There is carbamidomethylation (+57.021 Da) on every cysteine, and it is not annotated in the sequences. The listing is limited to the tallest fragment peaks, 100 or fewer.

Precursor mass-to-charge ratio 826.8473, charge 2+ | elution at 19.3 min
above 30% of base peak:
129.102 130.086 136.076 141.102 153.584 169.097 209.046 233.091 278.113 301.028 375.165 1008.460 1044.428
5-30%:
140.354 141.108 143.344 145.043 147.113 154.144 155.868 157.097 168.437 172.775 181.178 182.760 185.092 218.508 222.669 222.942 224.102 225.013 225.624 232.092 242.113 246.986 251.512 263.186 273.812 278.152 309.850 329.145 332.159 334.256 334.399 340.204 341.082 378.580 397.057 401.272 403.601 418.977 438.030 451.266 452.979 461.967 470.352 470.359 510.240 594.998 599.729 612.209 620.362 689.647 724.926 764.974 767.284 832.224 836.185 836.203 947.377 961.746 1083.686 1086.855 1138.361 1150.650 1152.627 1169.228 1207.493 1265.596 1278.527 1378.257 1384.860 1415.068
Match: YNPAYPYNCTMMK, secure, 99%
PTMs: only the fixed ones
Molecular formula: C73H105N17O21S3
Monoisotopic mass: 1651.6833 Da
Precursor mass error: -2.0 ppm
Cleavages seen: 8 of 12
Protein match: Nitrite oxidoreductase subunit A (narG, Q1PZD8)
Position in protein: 1007-1019
Measured neutral mass: 1651.680 Da
Fragment assignments: 147.113 -> y1, 278.152 -> y2, 510.240 -> y4, 947.377 -> y7, 1044.428 -> y8, 1207.493 -> y9, 1278.527 -> y10, 278.113 -> b2, 375.165 -> b3, 129.102 -> y1-H2O, 130.086 -> y1-NH3, 767.284 -> y6-NH3, 332.159 -> internal PAY, 136.076 -> immonium Y

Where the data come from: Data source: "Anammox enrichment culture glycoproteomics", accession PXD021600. Organisms in this study: Candidatus Kuenenia stuttgartensis and Candidatus Brocadia sapporoensis. Sample conditions: material: enrichment culture biomass. Cleavage enzyme: trypsin. Acquisition: HCD on Q Exactive.